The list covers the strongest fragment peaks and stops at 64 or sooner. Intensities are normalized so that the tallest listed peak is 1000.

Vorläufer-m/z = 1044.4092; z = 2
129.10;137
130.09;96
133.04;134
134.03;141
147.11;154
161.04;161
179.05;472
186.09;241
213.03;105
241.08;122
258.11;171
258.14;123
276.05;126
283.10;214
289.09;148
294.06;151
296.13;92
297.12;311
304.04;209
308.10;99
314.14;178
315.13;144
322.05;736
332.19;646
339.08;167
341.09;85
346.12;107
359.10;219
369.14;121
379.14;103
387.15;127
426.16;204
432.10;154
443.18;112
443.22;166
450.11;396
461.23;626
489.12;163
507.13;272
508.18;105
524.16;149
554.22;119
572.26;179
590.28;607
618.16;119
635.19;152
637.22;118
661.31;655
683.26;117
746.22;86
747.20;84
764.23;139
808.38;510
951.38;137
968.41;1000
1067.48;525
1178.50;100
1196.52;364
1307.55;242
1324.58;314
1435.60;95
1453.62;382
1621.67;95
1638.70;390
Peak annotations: 147.11 y1 +K | 332.19 y3 +GQ | 461.23 y4 +E | 590.28 y5 +E | 661.31 y6 +A | 808.38 y7 +F | 968.41 y8 +C(cam) | 1067.48 y9 +V | 1196.52 y10 +E | 1324.58 y11 +Q | 1453.62 y12 +E | 1638.70 y14 +GQ | 450.11 b3 +C(cam)C(cam)Q(deam) | 507.13 b4 +G | 635.19 b5 +Q | 764.23 b6 +E | 129.10 y1-H2O | 130.09 y1-NH3 | 258.14 y2-NH3 | 443.22 y4-H2O | 572.26 y5-H2O | 951.38 y8-NH3 | 1178.50 y10-H2O | 1307.55 y11-NH3 | 1435.60 y12-H2O | 1621.67 y14-NH3 | 432.10 b3-H2O | 489.12 b4-H2O | 618.16 b5-NH3 | 746.22 b6-H2O | 747.20 b6-NH3 | 133.04 a1 | 186.09 GQ internal | 258.11 QE internal | 308.10 C(cam)F internal | 315.13 Q(deam)GQ internal | 369.14 EQE-H2O internal | 379.14 C(cam)FA internal | 387.15 EQE internal | 443.18 GQEQ internal | 508.18 C(cam)FAE internal
Call: C(cam)C(cam)Q(deam)GQEQEVC(cam)FAEEGQK
Match probability: 99%
Mods: carbamidomethylation on C1, carbamidomethylation on C2, deamidation on Q3 and carbamidomethylation on C10
Elemental formula: C82H126N24O34S3
Matched intensity: 70%
Bond coverage: 13 of 16
Residues whose order the peaks leave open: C1-Q3, G15-Q16

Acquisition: The biological source of the sample is Homo sapiens. Conditions of this sample: clinical group: histologically normal; time: fetal; material: heart; extract: basic reversed-phase peptide fractionation; method: basic reversed-phase fractionation, LTQ Orbitrap Elite; fraction: 18. Proteins were digested with trypsin. Fragmentation mode: HCD.